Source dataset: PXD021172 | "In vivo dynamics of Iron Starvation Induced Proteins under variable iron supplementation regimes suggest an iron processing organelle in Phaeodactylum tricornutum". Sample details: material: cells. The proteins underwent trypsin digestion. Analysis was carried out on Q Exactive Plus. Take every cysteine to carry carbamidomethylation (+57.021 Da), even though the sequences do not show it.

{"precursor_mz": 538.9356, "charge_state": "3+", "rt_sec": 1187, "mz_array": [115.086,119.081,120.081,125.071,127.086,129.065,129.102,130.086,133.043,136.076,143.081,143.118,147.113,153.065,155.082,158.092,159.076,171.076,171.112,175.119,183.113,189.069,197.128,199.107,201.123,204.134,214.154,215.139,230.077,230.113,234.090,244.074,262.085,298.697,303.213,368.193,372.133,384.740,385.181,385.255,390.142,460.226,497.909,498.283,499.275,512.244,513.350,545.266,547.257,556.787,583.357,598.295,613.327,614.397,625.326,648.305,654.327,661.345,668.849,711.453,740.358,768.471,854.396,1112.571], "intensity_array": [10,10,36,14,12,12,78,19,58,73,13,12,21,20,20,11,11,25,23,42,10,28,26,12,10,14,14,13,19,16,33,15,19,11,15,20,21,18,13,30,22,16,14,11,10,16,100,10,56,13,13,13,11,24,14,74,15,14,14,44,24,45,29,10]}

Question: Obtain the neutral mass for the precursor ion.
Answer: Applying (m/z − 1.00728) × 3 yields 1613.785 Da.

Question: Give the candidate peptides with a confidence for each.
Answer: CTQLDNDGPTPIRK
Chance of being right: 99%

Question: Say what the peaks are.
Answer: 129.102 (y1-H2O); 130.086 (y1-NH3); 133.043 (a1); 147.113 (y1); 234.090 (a2); 244.074 (b2-H2O); 262.085 (b2); 298.697 (y5-H2O 2+); 303.213 (y2); 372.133 (b3-H2O); 384.740 (y7 2+); 390.142 (b3); 499.275 (y9 2+); 513.350 (y4); 556.787 (y10 2+); 613.327 (y11 2+); 614.397 (y5); 668.849 (y12-NH3 2+); 711.453 (y6); 768.471 (y7); 1112.571 (y10)

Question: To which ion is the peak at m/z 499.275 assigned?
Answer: m/z 499.275, ion y9 2+, the last 9 residues (NDGPTPIRK), charge 2+.